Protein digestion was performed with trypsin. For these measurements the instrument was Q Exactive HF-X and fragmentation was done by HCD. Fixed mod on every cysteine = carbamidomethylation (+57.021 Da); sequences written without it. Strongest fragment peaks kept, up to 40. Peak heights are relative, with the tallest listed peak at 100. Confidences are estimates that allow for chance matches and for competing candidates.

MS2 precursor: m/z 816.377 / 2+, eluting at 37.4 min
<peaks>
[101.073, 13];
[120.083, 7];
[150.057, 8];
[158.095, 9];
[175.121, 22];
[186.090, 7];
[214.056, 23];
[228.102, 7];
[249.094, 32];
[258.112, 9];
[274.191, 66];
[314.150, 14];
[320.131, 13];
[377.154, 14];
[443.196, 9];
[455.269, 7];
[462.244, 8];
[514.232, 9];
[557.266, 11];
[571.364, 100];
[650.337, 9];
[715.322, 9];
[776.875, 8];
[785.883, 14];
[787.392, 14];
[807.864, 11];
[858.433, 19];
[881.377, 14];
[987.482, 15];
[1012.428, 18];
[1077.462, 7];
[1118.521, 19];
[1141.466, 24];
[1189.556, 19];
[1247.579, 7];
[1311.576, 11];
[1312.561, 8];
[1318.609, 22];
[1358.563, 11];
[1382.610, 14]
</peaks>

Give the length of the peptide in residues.
14 residues.

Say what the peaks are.
175.121 y(1) +R
274.191 y(2) +V
650.337 y(5) +NFD
787.392 y(6) +H
858.433 y(7) +A
987.482 y(8) +E
1118.521 y(9) +M
1189.556 y(10) +A
1318.609 y(11) +E
186.090 b(2) +NA
314.150 b(3) +Q
443.196 b(4) +E
514.232 b(5) +A
1358.563 b(12)
715.322 y(12)-17^2+
158.095 a(2)
807.864 prec-17^2+
258.112 QE internal
377.154 NFD internal
101.073 immonium Q
120.083 immonium F

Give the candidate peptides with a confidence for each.
NAQEAMEAHNFDVR (confident, 99%)